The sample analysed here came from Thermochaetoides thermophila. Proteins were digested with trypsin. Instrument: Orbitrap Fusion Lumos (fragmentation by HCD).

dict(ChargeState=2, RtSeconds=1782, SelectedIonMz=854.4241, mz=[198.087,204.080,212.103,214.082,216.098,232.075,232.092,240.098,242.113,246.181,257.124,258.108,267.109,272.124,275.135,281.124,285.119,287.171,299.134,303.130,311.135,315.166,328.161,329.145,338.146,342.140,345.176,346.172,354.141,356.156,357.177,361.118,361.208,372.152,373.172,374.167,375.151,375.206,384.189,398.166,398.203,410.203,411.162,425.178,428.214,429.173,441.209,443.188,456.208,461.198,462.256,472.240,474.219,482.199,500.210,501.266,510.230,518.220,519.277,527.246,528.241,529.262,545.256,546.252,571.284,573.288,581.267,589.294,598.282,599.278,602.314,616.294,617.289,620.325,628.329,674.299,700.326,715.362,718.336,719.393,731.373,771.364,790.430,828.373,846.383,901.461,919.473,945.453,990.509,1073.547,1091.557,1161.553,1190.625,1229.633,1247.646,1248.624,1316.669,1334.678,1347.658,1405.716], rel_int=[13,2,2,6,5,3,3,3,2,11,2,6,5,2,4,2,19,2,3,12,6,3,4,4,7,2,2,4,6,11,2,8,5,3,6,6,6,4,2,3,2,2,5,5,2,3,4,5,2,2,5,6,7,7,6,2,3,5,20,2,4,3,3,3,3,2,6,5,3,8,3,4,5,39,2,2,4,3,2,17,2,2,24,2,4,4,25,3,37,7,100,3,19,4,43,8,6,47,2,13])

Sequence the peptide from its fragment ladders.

From precursor m/z 854.4241 and charge 2+, the neutral mass comes to 1706.834 Da.

y series, C-terminal end first, starting from the mass of water plus a proton (19.018):
y2 246.181: +227.163 = possibly K + V (order not shown)
y3 361.208: +115.027 = D
y4 462.256: +101.048 = T
y5 519.277: +57.021 = G
y6 620.325: +101.048 = T
y7 719.393: +99.068 = V
y8 790.430: +71.037 = A
y9 919.473: +129.043 = E
y10 990.509: +71.036 = A
y11 1091.557: +101.048 = T
y12 1190.625: +99.068 = V
y13 1247.646: +57.021 = G
y14 1334.678: +87.032 = S
y15 1405.716: +71.038 = A
Taking the last y ion from MH+ leaves 302.12 = a gap that this step does not resolve

b ions in order from the N-terminus, measured from a proton (1.007):
b? 216.098: +215.091 = possibly N + T, or Q + S (order not shown)
b? 303.130: +87.032 = S
b? 374.167: +71.037 = A
b? 461.198: +87.031 = S
b? 518.220: +57.022 = G
b? 617.289: +99.069 = V
b? 718.336: +101.047 = T

That gives (215.091 Da)SASGVTAEAVTGTD(227.163 Da); these steps do not settle the rest.

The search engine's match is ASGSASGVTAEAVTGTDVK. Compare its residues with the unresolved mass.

ASG accounts for the 215.091 gap (calc. 215.091).
VK accounts for the 227.163 gap (calc. 227.163).
Whole peptide: calculated 1706.832 Da, measured 1706.834.

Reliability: 0.99
Matched peaks:
* 246.181 = y_2
* 361.208 = y_3
* 462.256 = y_4
* 519.277 = y_5
* 620.325 = y_6
* 719.393 = y_7
* 790.430 = y_8
* 919.473 = y_9
* 990.509 = y_10
* 1091.557 = y_11
* 1190.625 = y_12
* 1247.646 = y_13
* 1334.678 = y_14
* 1405.716 = y_15
* 216.098 = b_3
* 303.130 = b_4
* 374.167 = b_5
* 461.198 = b_6
* 518.220 = b_7
* 617.289 = b_8
* 718.336 = b_9
* 501.266 = y_5-H2O
* 602.314 = y_6-H2O
* 901.461 = y_9-H2O
* 1073.547 = y_11-H2O
* 1229.633 = y_13-H2O
* 1316.669 = y_14-H2O
* 198.087 = b_3-H2O
* 285.119 = b_4-H2O
* 356.156 = b_5-H2O
* 443.188 = b_6-H2O
* 500.210 = b_7-H2O
* 599.278 = b_8-H2O
* 700.326 = b_9-H2O
* 771.364 = b_10-H2O
* 275.135 = a_4
* 346.172 = a_5
* 589.294 = a_8
* 214.082 = int SGS-H2O
* 232.092 = int SGS
* 272.124 = int AEA
* 315.166 = int ASGV
* 345.176 = int SGVT
* 373.172 = int TAEA
* 375.151 = int TGTD